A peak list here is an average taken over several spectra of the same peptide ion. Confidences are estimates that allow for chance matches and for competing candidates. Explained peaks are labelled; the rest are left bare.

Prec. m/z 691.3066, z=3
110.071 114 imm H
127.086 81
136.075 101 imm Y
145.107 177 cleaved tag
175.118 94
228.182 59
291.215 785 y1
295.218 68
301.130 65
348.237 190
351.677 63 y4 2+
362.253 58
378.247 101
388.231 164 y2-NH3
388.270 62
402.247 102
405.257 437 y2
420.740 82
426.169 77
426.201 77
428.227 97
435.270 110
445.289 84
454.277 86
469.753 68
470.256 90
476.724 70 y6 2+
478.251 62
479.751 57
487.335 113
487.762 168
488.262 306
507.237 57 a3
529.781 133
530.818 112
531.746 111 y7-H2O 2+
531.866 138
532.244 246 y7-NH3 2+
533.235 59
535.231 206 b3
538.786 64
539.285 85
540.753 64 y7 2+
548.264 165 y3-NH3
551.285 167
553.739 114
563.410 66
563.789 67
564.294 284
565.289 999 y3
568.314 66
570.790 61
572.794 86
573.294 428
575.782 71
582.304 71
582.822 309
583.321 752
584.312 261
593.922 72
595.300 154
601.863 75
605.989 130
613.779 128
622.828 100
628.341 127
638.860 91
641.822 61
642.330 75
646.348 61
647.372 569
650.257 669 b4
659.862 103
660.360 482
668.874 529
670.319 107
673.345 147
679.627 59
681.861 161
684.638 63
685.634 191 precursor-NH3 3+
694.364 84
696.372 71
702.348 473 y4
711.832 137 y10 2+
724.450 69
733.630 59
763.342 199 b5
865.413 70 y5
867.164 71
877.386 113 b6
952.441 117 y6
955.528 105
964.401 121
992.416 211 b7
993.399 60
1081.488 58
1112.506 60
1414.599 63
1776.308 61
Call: [iTRAQ4plex]-TC[Carbamidomethyl]EDLNDQSYHC[Carbamidomethyl]NK[iTRAQ4plex]
Estimated confidence: 99%
Alternatives: none close
Mods: an iTRAQ 4-plex tag on the N-terminus, carbamidomethylation on C2, carbamidomethylation on C12 and an iTRAQ 4-plex tag on K14 | Calculated monoisotopic mass: 2070.8979 Da | Matched intensity: 37% | Order taken from the database: T1-E3

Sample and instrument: The sample originates from Plasmodium falciparum. Precursor fragmentation: HCD.